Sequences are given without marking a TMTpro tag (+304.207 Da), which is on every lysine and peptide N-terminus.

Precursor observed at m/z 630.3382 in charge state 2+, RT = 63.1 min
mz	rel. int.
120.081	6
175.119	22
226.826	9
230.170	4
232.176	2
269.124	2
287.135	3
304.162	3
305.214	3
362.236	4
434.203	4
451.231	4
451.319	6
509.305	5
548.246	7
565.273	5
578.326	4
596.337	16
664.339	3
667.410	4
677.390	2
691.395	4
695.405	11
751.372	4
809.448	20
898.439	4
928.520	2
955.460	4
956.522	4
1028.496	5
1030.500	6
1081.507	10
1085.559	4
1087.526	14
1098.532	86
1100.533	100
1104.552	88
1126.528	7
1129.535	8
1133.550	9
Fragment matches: 175.119 = y1 +R, 304.162 = y2 +E, 451.231 = y3 +F, 565.273 = y4 +N, 664.339 = y5 +V, 751.372 = y6 +S, 898.439 = y7 +F, 362.236 = b1 +G, 509.305 = b2 +F, 596.337 = b3 +S, 695.405 = b4 +V, 809.448 = b5 +N, 956.522 = b6 +F, 1085.559 = b7 +E, 287.135 = y2-NH3, 434.203 = y3-NH3, 548.246 = y4-NH3, 578.326 = b3-H2O, 677.390 = b4-H2O, 667.410 = a4, 928.520 = a6, 120.081 = Imm-F, 305.214 = whole tag
Potential peptides: {"GFSVNFER": 0.99}
Matched intensity: 28%; Bonds covered: 7 of 7; Precursor neutral mass: 1258.662 Da; Order not shown by the fragments: none

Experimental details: The proteins had been digested by trypsin. Recorded on Orbitrap Fusion Lumos.